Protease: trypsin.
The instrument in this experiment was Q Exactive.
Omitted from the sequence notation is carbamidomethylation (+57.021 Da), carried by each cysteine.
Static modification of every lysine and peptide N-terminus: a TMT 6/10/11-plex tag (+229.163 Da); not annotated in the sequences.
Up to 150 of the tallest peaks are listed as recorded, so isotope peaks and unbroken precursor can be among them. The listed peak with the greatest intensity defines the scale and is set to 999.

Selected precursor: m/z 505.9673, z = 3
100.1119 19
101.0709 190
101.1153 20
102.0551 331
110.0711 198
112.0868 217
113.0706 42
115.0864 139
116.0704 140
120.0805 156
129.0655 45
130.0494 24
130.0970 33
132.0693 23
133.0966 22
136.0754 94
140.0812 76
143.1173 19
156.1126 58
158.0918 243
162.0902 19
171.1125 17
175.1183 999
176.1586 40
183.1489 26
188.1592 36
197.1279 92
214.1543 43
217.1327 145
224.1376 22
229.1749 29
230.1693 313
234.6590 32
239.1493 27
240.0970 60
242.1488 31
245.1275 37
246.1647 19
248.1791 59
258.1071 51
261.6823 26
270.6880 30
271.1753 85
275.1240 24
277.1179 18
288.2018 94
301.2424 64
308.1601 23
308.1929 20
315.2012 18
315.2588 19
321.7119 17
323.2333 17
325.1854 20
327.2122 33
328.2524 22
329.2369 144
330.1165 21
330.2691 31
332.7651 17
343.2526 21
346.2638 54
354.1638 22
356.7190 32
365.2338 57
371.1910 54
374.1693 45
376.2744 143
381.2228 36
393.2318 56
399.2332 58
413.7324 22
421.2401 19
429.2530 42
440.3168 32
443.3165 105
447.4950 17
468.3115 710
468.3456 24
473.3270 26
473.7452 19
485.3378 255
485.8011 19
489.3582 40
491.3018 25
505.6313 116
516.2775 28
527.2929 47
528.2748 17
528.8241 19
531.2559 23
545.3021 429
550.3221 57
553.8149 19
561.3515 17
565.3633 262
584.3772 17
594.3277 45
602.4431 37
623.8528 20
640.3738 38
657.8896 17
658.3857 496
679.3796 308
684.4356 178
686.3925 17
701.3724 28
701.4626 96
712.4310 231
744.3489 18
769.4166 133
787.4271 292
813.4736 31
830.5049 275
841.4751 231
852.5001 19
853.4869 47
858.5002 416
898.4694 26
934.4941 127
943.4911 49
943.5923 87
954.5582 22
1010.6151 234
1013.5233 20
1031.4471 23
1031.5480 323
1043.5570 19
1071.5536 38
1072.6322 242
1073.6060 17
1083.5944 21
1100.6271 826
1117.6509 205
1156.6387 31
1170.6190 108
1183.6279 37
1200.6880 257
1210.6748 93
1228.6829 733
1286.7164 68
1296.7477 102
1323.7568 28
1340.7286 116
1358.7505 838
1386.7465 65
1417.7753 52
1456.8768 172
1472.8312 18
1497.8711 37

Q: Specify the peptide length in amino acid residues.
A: The peptide is 10 residues long.

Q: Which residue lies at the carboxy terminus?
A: Arginine (R)

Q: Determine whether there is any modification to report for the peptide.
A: None to report.

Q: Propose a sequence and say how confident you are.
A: VRPFEIEQIR
Assignment confidence: near certain

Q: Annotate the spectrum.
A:
175.1183: y1 +R
288.2018: y2 +I
545.3021: y4 +EQ
658.3857: y5 +I
787.4271: y6 +E
934.4941: y7 +F
1031.5480: y8 +P
516.2775: y8 2+
594.3277: y9 2+ +R
329.2369: b1 +V
485.3378: b2 +R
365.2338: b4 2+ +PF
858.5002: b5 +E
1100.6271: b7 +IE
1228.6829: b8 +Q
158.0918: y1-NH3
271.1753: y2-NH3
399.2332: y3-NH3
527.2929: y4-H2O
528.2748: y4-NH3
640.3738: y5-H2O
769.4166: y6-H2O
1170.6190: y9-NH3
468.3115: b2-NH3
234.6590: b2-NH3 2+
565.3633: b3-NH3
712.4310: b4-NH3
356.7190: b4-NH3 2+
841.4751: b5-NH3
421.2401: b5-NH3 2+
954.5582: b6-NH3
1083.5944: b7-NH3
1210.6748: b8-H2O
1323.7568: b9-H2O
301.2424: a1
830.5049: a5
1072.6322: a7
1200.6880: a8
214.1543: int. QI-CO
217.1327: int. PF-CO
240.0970: int. EQ-H2O
242.1488: int. QI
245.1275: int. PF
258.1071: int. EQ
277.1179: int. FE
371.1910: int. IEQ
374.1693: int. PFE
744.3489: int. PFEIEQ
101.0709: Imm-Q
102.0551: Imm-E
112.0868: Imm-R-NH3
120.0805: Imm-F
230.1693: whole tag

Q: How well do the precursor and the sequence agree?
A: The computed m/z is 505.9663; the error is therefore +1.9 ppm.

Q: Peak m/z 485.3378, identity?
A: Peak m/z 485.3378 -> b2: the first 2 residues (VR), charge 1+.

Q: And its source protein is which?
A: Elongator complex protein 3 (NEMVEDRAFT_v1g168258, A7SA82), residues 417 to 426 (other genes whose proteins hold it: 1).